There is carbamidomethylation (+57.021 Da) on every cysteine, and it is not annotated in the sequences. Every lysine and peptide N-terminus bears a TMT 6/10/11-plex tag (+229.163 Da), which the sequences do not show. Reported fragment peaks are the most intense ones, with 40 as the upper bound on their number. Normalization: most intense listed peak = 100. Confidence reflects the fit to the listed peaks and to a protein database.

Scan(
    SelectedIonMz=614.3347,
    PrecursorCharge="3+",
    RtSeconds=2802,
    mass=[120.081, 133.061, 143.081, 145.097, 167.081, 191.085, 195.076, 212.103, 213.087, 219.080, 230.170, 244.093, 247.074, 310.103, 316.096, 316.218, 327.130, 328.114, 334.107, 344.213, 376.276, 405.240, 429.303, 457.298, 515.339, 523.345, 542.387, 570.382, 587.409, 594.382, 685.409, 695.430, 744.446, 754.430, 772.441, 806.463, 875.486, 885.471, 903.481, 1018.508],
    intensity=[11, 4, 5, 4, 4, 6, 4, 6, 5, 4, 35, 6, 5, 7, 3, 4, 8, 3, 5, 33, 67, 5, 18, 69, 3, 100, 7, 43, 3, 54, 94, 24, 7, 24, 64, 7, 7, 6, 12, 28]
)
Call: NLIDSMDQTAFK (prob. 99%)
Error: +0.9 ppm | Share of listed intensity explained: 92% | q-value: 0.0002 | From protein: Protein kinase C delta type (Prkcd, P09215) | Position in protein: 648-659 | Observed mass: 1839.982 Da | Residues the ladder does not order: none
Annotated peaks: F immonium = 120.081; SM-CO internal = 191.085; SM internal = 219.080; cleaved tag = 230.170; DQ internal = 244.093; MD internal = 247.074; DSM-H2O internal = 316.096; a1 = 316.218; DSM internal = 334.107; b1 = 344.213; y1 = 376.276; a2 = 429.303; b2 = 457.298; y2 = 523.345; a3 = 542.387; b3 = 570.382; y3 = 594.382; b4 = 685.409; y4 = 695.430; a5 = 744.446; b5-H2O = 754.430; b5 = 772.441; y5-NH3 = 806.463; a6 = 875.486; b6-H2O = 885.471; b6 = 903.481; b7 = 1018.508

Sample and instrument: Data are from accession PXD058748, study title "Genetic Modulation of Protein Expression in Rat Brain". The sample was sourced from Rattus norvegicus. Recorded for this sample: material: whole brain. Proteins were subjected to digestion with trypsin. Fragmentation was carried out by HCD, with Orbitrap Fusion as the instrument.